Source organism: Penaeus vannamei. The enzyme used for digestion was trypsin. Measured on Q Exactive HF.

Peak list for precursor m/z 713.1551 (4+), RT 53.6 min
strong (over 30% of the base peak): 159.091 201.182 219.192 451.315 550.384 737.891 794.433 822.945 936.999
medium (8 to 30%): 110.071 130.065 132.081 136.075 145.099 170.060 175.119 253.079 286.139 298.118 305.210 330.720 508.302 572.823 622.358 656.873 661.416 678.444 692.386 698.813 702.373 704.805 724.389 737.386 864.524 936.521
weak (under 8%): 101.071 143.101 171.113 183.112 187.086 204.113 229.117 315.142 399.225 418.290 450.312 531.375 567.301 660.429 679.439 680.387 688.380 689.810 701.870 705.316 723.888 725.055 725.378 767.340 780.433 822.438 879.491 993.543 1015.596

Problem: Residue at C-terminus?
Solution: K = lysine.

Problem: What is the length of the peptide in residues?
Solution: Peptide length = 16 residues.

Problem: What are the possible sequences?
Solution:
1. (itraq8)-K(itraq8)YDEVC(cam)ALGLDLWQVK(itraq8) (prob. 0.99)

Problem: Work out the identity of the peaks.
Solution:
ion	m/z
immonium W	159.091
b11²⁺	936.999
y1	451.315
b7²⁺	737.891
y2	550.384
b9²⁺	822.945
b8²⁺	794.433
b6²⁺	702.373
y3-NH3	661.416
y3	678.444
b4²⁺	572.823
b5²⁺	622.358
b3²⁺	508.302
tag ion	305.210
y4	864.524
int. GLD	286.139
immonium Y	136.075
b12²⁺	993.543
int. WQ	315.142
int. LG	171.113
y3-H2O	660.429
int. LGLD	399.225
immonium Q	101.071
b10²⁺	879.491
b3	1015.596
int. EV	229.117

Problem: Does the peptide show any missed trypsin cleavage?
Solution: 1, located after K1.